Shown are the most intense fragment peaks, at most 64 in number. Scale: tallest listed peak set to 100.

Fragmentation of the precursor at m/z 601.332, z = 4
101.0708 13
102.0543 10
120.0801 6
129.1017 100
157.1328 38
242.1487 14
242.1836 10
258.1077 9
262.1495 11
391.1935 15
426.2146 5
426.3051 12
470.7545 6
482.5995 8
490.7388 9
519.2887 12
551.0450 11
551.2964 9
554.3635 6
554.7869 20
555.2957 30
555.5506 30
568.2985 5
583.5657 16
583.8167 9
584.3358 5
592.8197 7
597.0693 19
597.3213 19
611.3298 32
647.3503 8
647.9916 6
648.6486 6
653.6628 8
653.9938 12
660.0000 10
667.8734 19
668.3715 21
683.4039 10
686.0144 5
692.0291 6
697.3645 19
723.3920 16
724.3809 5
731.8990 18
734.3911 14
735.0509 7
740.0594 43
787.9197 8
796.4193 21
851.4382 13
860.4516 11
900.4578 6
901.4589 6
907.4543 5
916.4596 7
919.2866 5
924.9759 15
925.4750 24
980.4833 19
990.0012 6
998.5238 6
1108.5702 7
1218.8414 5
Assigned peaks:
m/z 262.1495: y2
m/z 391.1935: y3
m/z 519.2887: y4
m/z 647.3503: y5
m/z 851.4382: y7
m/z 426.2146: y7(2+)
m/z 980.4833: y8
m/z 490.7388: y8(2+)
m/z 1108.5702: y9
m/z 554.7869: y9(2+)
m/z 611.3298: y10(2+)
m/z 667.8734: y11(2+)
m/z 731.8990: y12(2+)
m/z 796.4193: y13(2+)
m/z 860.4516: y14(2+)
m/z 924.9759: y15(2+)
m/z 697.3645: y17(3+)
m/z 740.0594: y18(3+)
m/z 555.2957: y18(4+)
m/z 583.5657: y19(4+)
m/z 426.3051: b4
m/z 554.3635: b5
m/z 683.4039: b6
m/z 470.7545: b8(2+)
m/z 723.3920: y12-17(2+)
m/z 787.9197: y13-17(2+)
m/z 916.4596: y15-17(2+)
m/z 157.1328: a2
m/z 597.0693: parent-17(4+)
m/z 242.1487: int(LQ)
m/z 242.1836: int(LK)
m/z 258.1077: int(QE)
m/z 101.0708: immonium Q
m/z 102.0543: immonium E
m/z 120.0801: immonium F
m/z 555.5506: y18(4+) iso1
m/z 583.8167: y19(4+) iso1
m/z 597.3213: parent-17(4+) iso1
m/z 668.3715: y11(2+) iso1
m/z 925.4750: y15(2+) iso1
Leading candidate: ALKLQEQEQLLKEGFQKESR (prob. 0.99)
Modified residues: none | Formula: C105H176N30O34 | Calculated monoisotopic mass: 2401.2965 Da | Cleavages seen: 17 of 19 | Protein: Guanylate-binding protein 1 (GBP1, P32455) | Taxon: Homo sapiens | Residues whose order the peaks leave open: G14-F15, S19-R20

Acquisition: Organism(s): Homo sapiens. Precursor fragmentation: HCD.